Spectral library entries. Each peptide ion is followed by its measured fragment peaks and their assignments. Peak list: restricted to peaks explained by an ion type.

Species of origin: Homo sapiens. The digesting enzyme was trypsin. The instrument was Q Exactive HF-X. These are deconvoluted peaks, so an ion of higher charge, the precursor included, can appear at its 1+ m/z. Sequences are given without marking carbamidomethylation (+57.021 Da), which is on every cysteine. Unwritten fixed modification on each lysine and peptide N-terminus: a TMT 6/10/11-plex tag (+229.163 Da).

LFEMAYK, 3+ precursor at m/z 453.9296
	102.055[79] (Imm-E)
	104.053[278] (Imm-M)
	120.081[101] (Imm-F)
	136.076[573] (Imm-Y)
	230.170[314] (tag ion)
	315.259[95] (a1)
	343.254[310] (b1)
	376.275[650] (y1)
	462.328[58] (a2)
	490.322[338] (b2)
	539.339[554] (y2)
	591.370[213] (a3)
	610.376[228] (y3)
	619.365[999] (b3)
	722.410[72] (a4)
	741.417[20] (y4)
	750.406[276] (b4)
	821.446[52] (b5)
Est. probability: 99%